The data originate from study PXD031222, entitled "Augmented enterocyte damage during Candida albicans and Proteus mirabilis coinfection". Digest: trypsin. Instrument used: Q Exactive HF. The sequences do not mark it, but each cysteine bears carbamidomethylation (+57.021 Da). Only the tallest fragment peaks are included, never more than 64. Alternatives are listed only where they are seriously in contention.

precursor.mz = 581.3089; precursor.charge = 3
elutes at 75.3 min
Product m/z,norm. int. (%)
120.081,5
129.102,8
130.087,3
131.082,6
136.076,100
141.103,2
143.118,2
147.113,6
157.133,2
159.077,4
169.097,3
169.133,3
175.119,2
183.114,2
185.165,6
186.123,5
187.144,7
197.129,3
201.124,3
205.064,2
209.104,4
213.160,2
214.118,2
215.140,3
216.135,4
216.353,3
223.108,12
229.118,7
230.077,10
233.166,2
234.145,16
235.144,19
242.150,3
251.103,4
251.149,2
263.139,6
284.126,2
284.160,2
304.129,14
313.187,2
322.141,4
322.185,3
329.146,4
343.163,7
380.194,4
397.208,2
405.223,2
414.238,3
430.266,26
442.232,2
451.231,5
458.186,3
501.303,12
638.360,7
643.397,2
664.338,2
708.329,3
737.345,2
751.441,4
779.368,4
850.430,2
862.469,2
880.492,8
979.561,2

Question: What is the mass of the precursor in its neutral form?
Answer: The expression (m/z − 1.00728) × 3 evaluates to 1740.905 Da.

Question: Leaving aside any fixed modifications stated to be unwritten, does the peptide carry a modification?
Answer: No.

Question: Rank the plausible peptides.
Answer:
- ASYVLDNVELHAPVSK 99%

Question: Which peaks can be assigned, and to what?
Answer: 129.102: y1-H2O | 130.087: y1-NH3 | 131.082: a2 | 136.076: immonium Y | 141.103: int AP-CO | 147.113: y1 | 159.077: b2 | 169.097: int AP | 169.133: int PV-CO | 185.165: int VL-CO | 186.123: int NV-CO | 197.129: int PV | 201.124: int LD-CO | 209.104: int HA | 213.160: int VL | 214.118: int NV | 216.135: y2-H2O | 223.108: int SY-CO | 229.118: int LD | 230.077: int DN | 234.145: y2 | 235.144: int YV-CO | 242.150: y5-H2O^2 | 251.103: int SY | 251.149: int LH | 263.139: int YV | 284.160: int PVS | 304.129: b3-H2O | 322.141: b3 | 329.146: int DNV | 343.163: int LDN | 380.194: int ELH | 405.223: int HAPV | 430.266: y4 | 442.232: int VLDN | 451.231: int ELHA | 458.186: int DNVE | 501.303: y5 | 638.360: y6 | 751.441: y7 | 862.469: y8-H2O | 880.492: y8 | 979.561: y9